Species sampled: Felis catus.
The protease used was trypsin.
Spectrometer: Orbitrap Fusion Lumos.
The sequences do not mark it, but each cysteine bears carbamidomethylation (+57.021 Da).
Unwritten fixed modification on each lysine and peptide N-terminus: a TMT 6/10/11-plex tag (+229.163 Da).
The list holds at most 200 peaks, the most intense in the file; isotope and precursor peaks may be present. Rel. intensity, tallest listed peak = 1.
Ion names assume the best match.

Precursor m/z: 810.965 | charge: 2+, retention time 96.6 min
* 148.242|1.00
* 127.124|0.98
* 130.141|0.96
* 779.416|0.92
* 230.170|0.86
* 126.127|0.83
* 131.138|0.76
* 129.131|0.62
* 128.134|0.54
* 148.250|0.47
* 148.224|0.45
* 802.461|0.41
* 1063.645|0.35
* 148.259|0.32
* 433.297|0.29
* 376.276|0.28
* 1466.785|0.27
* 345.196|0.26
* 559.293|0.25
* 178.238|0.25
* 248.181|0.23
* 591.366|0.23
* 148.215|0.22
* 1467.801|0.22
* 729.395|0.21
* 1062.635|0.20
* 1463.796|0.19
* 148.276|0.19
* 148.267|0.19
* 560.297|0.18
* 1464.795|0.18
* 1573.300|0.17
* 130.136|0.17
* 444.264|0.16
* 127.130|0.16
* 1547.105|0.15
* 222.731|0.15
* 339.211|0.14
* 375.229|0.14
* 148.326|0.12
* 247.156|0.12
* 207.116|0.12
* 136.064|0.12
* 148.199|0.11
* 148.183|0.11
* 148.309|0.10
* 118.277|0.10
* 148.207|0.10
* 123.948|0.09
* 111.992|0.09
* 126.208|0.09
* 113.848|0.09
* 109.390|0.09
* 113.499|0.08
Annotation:
376.276  y_1 +K
433.297  y_2 +G
591.366  y_4 +SA
1062.635  y_9
345.196  b_1 +D
444.264  b_2 +V
559.293  b_3 +D
729.395  b_5 +GL
230.170  tag ion
126.127  reporter
127.124  reporter
127.130  reporter
128.134  reporter
129.131  reporter
130.136  reporter
130.141  reporter
131.138  reporter
560.297  b_3+i
Suggested sequence: DVDGLTSISAGK
Assignment confidence: almost certain
Modifications: only the fixed ones; Calculated mass: 1619.9136 Da; Bond coverage: 7 of 11; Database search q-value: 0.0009; Neutral mass: 1619.915 Da